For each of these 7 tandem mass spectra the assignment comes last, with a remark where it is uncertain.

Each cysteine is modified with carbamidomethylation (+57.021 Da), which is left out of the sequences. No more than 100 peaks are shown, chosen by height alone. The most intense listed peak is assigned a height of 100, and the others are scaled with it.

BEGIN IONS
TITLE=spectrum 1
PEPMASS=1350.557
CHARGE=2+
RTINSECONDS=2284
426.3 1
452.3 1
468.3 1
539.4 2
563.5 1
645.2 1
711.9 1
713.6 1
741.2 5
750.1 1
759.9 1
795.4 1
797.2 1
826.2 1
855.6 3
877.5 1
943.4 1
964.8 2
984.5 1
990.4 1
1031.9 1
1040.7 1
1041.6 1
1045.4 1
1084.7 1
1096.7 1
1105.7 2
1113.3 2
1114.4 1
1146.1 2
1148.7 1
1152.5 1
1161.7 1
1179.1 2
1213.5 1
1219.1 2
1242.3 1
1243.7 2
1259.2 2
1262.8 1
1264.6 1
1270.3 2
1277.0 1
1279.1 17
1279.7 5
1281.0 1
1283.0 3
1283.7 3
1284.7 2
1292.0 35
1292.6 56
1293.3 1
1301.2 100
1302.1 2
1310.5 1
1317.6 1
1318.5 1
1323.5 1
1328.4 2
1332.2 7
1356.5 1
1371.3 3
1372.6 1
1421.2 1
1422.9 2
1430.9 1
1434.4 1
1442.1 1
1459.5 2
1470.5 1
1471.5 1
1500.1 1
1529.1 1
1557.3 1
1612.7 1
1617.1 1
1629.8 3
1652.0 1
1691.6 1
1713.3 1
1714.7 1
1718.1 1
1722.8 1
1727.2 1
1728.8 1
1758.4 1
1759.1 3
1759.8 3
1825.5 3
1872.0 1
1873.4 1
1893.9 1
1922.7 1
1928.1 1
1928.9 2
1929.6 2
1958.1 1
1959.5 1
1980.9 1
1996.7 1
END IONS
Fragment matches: 741.2 (y7), 855.6 (y8), 1371.3 (y12), 1629.8 (y14), 1928.9 (y17), 964.8 (y17(2+)), 1328.4 (b11), 1179.1 (y21-H3PO4(2+)), 1301.2 (precursor-H3PO4(2+))
Top hit: IMEETS[Phospho]GIEEEEEEENTTAVHGR picked at isotope +1 70%; else IMEET[Phospho]SGIEEEEEEENTTAVHGR picked at isotope +1 30%
Positional isomers that this scan does not fully resolve.
Protein's organism: Mus musculus

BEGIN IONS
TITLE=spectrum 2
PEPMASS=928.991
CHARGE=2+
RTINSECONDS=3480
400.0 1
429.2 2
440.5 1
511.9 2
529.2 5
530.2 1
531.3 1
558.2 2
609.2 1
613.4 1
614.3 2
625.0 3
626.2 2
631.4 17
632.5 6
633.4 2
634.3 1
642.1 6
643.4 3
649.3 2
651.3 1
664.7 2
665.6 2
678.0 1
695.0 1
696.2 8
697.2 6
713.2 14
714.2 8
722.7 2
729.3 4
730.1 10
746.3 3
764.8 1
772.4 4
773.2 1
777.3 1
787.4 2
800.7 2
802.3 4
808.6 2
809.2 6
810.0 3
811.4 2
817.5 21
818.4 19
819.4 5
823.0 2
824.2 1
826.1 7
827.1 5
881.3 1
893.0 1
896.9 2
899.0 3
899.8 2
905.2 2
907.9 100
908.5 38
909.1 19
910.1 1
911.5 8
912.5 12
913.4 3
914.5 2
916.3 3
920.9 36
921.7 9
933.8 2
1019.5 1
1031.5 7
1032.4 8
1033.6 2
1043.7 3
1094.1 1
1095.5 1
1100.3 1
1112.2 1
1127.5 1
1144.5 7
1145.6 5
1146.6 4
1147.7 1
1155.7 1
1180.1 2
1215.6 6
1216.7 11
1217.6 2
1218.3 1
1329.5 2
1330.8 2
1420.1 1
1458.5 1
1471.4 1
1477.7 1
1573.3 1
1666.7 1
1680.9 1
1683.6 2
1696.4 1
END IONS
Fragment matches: 631.4 (y5), 746.3 (y6), 817.5 (y7), 1031.5 (y9), 1144.5 (y10), 1215.6 (y11), 529.2 (b5), 642.1 (b6), 713.2 (b7), 920.9 (precursor-NH3(2+)), 632.5 (y5+i), 714.2 (b7+i), 1145.6 (y10+i)
Top hit: [Carbamyl]-GLADELALVDADTNKLR 80%

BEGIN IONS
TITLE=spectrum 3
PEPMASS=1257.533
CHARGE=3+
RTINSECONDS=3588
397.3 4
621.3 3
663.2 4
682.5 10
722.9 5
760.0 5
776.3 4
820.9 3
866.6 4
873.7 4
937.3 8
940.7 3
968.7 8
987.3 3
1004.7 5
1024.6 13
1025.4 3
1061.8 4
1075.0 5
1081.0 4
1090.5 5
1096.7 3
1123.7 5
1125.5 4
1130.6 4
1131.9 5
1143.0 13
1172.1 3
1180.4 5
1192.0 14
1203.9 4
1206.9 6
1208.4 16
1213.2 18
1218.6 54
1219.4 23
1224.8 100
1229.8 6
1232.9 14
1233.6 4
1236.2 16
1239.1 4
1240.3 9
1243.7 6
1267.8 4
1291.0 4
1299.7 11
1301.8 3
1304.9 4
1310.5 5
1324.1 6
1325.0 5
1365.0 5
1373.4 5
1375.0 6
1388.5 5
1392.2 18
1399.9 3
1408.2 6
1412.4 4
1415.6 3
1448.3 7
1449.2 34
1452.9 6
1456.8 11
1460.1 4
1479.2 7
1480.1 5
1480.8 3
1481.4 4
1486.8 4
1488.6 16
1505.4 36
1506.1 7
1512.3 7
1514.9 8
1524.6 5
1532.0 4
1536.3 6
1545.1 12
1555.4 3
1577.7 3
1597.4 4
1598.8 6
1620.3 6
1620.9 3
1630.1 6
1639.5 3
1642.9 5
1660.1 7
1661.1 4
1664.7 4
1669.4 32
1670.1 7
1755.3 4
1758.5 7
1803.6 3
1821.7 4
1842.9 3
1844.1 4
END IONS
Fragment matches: 397.3 (y3), 682.5 (y6), 866.6 (y8), 1024.6 (y10), 1123.7 (y11), 1143.0 (y20(2+)), 1392.2 (y24(2+)), 1449.2 (y25(2+)), 1505.4 (y26(2+)), 1669.4 (y29(2+)), 987.3 (b8), 1130.6 (b18(2+)), 1299.7 (y23-H3PO4(2+)), 1456.8 (y26-H3PO4(2+)), 1620.3 (y29-H3PO4(2+)), 1192.0 (y21-NH3(2+) or y21-H2O(2+)), 1224.8 (precursor-H3PO4(3+)), 1025.4 (y10+i)
Top hit: NHT[Phospho]PMVINSDT[Phospho]DEEEEEEEEEVSAALTLAHLK picked at isotope +1 65%; else NHT[Phospho]PMVINS[Phospho]DTDEEEEEEEEEVSAALTLAHLK picked at isotope +1 20%; else N[Deamidated]HT[Phospho]PMVINS[Phospho]DTDEEEEEEEEEVSAALTLAHLK 10%
Protein's organism: Mus musculus

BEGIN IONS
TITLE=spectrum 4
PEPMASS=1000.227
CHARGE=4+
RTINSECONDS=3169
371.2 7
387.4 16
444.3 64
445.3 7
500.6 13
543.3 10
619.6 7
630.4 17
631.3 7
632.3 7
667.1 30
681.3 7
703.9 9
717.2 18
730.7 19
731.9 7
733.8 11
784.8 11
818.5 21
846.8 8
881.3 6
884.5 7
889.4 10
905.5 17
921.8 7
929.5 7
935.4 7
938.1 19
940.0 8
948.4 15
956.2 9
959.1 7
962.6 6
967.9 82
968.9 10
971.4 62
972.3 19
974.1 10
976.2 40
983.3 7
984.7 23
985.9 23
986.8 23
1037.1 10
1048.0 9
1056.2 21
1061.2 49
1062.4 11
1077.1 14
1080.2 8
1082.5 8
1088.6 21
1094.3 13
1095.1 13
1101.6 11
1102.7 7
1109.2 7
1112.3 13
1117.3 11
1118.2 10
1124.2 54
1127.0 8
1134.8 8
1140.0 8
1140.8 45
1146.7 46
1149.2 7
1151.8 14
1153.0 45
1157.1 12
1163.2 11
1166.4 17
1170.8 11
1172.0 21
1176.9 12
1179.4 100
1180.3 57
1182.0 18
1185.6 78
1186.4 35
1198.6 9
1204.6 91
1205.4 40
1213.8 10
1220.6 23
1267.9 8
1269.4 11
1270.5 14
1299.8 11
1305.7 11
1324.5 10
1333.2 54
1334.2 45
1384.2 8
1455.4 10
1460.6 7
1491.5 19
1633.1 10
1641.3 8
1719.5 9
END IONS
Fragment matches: 387.4 (y3), 444.3 (y4), 543.3 (y5), 630.4 (y6), 717.2 (y7), 818.5 (y8), 889.4 (y9), 1088.6 (y11), 667.1 (y13(2+)), 1460.6 (y14), 935.4 (b8), 1204.6 (b21(2+)), 1269.4 (b22(2+)), 1333.2 (b23(2+)), 921.8 (b24(3+)), 1455.4 (b25(2+)), 1037.1 (b27(3+)), 1641.3 (b29(2+)), 1094.3 (b29(3+)), 1185.6 (b32(3+)), 962.6 (b17-H3PO4(2+)), 631.3 (y6+i)
Top hit: ILDILGET[Phospho]CKSEPVKEEGSELEQPFAQATSSVGPDR picked at isotope +1 35%; else ILDILGETCKSEPVKEEGS[Phospho]ELEQPFAQATSSVGPDR picked at isotope +1 30%; else ILDILGETCKS[Phospho]EPVKEEGSELEQPFAQATSSVGPDR picked at isotope +1 30%
Positional isomers that this scan does not fully resolve.

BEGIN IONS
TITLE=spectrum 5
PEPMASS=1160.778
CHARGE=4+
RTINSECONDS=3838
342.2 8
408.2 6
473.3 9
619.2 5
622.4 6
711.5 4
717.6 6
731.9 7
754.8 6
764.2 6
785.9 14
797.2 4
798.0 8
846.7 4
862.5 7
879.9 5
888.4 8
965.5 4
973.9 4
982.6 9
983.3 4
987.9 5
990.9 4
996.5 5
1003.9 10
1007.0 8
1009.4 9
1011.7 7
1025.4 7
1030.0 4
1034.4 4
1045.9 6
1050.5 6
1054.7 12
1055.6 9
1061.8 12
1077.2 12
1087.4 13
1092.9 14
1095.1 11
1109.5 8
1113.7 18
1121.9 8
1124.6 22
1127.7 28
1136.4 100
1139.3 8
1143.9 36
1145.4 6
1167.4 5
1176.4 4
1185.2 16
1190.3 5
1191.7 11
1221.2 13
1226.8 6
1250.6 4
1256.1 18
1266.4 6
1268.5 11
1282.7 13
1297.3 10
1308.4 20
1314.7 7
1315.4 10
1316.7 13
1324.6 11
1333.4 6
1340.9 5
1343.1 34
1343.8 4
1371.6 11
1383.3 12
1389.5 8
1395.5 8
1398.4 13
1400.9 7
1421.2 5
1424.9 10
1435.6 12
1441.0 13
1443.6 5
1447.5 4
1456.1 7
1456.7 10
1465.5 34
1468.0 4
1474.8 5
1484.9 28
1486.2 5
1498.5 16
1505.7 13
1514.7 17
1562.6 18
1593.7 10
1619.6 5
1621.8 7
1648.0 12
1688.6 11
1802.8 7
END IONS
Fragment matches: 473.3 (y4), 717.6 (y6), 1593.7 (y14), 1324.6 (y23(2+)), 1484.9 (y26(2+)), 1050.5 (b8), 1456.7 (b11), 785.9 (b12(2+)), 879.9 (b14(2+)), 1054.7 (b17(2+)), 1185.2 (b19(2+)), 982.6 (b24(3+)), 1621.8 (b27(2+)), 1124.6 (b28(3+)), 1465.5 (b37(3+)), 1498.5 (b38(3+)), 342.2 (y3-NH3), 1486.2 (y27-H3PO4(2+)), 1316.7 (b22-H3PO4(2+)), 1474.8 (b25-H3PO4(2+)), 1514.7 (b25-H2O(2+)), 1087.4 (y19(2+) or y20-H3PO4(2+)), 1136.4 (precursor-H3PO4(4+))
Top hit: IYHPSCYEDYQNTSSFDCTPS[Phospho]PSKTPVENPLNIMLNIVK picked at isotope +1 75%; else IYHPSCYEDYQNTSSFDCTPSPSKT[Phospho]PVENPLNIMLNIVK picked at isotope +1 5%; else IYHPSCYEDYQNTSSFDCTPSPS[Phospho]KTPVENPLNIMLNIVK picked at isotope +1 5%
Positional isomers that this scan does not fully resolve.
Protein's organism: Mus musculus

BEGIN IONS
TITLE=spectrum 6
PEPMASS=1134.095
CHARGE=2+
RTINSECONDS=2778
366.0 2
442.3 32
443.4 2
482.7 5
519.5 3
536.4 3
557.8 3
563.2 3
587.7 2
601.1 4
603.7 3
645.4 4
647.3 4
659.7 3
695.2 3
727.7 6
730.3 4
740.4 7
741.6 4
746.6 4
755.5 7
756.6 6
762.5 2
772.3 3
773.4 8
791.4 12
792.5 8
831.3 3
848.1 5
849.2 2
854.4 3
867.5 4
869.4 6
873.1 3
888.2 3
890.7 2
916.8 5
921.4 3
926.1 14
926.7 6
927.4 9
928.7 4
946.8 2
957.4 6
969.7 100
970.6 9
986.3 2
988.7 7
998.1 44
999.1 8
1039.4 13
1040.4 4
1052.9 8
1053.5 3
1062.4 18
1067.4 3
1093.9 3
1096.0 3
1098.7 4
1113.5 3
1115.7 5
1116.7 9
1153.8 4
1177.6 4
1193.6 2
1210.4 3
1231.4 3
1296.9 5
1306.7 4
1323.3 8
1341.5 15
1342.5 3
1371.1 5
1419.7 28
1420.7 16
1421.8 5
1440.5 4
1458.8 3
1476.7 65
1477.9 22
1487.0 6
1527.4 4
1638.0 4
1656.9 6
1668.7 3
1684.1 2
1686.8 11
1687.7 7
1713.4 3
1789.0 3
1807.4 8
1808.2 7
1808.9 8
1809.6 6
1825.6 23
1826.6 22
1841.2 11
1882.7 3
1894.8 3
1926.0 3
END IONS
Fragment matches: 442.3 (y4), 740.4 (y7), 869.4 (y8), 926.1 (y9), 1039.4 (y10), 1419.7 (y14), 1476.7 (y15), 1686.8 (y17), 1841.2 (y19), 969.7 (y20(2+)), 998.1 (y21(2+)), 1062.4 (y22(2+)), 791.4 (b9), 1341.5 (b15), 1825.6 (b20), 1458.8 (y15-H2O), 1668.7 (y17-H2O), 563.2 (b7-H2O), 773.4 (b9-H2O), 831.3 (b10-NH3), 927.4 (b11-H2O), 1808.9 (b20-NH3), 443.4 (y4+i), 792.5 (b9+i), 1342.5 (b15+i), 1420.7 (y14+i), 1477.9 (y15+i), 1687.7 (y17+i), 1826.6 (b20+i)
Top hit: GSQGPPGPIGPP[Oxidation]GLIGEQGIP[Oxidation]GPR 65%

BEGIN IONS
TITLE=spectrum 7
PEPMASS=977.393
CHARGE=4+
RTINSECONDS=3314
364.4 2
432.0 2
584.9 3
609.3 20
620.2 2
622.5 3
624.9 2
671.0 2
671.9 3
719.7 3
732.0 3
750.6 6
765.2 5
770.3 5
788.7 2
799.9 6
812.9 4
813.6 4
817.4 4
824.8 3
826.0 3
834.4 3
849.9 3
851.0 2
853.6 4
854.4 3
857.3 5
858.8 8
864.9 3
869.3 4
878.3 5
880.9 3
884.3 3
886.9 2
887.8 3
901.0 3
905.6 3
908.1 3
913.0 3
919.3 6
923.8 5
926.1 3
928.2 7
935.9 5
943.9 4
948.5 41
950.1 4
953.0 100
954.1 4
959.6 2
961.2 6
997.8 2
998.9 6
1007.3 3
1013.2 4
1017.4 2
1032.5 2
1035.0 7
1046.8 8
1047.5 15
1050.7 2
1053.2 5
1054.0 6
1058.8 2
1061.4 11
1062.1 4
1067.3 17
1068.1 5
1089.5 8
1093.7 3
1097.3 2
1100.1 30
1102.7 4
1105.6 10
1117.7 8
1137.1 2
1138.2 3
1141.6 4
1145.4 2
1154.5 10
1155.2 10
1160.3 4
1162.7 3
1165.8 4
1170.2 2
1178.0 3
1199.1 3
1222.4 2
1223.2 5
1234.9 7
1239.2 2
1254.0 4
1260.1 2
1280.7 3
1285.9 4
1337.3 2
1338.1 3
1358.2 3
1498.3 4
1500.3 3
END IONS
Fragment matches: 622.5 (y5), 878.3 (y7), 1154.5 (y19(2+)), 1100.1 (y27(3+)), 609.3 (b5), 869.3 (b7), 620.2 (b11-H3PO4(2+)), 1223.2 (b21-H3PO4(2+)), 1280.7 (b22-H3PO4(2+)), 1067.3 (y27-H3PO4(3+) or y26(3+)), 1105.6 (y19-H3PO4(2+) or y28-H3PO4(3+)), 953.0 (precursor-H3PO4(4+))
Top hit: SKDYDPYS[Phospho]DGETCSQGS[Phospho]EDNFDKELQQYIQAK picked at isotope +1 85%
Theoretical neutral mass: 3904.5336 Da
Matched intensity: 35%
Protein's organism: Mus musculus
Order taken from the database: S1-D5, P6-Y7, S8-C13, S14-L25, Y28-K32

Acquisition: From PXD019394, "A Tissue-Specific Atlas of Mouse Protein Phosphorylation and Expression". The sample under study is from Mus musculus. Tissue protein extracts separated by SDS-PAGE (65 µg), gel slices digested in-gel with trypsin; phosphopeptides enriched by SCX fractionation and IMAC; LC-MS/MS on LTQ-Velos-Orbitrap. Digestion was done with trypsin. The spectra were recorded with CID fragmentation. Expect fragment mass errors of up to 0.5 m/z.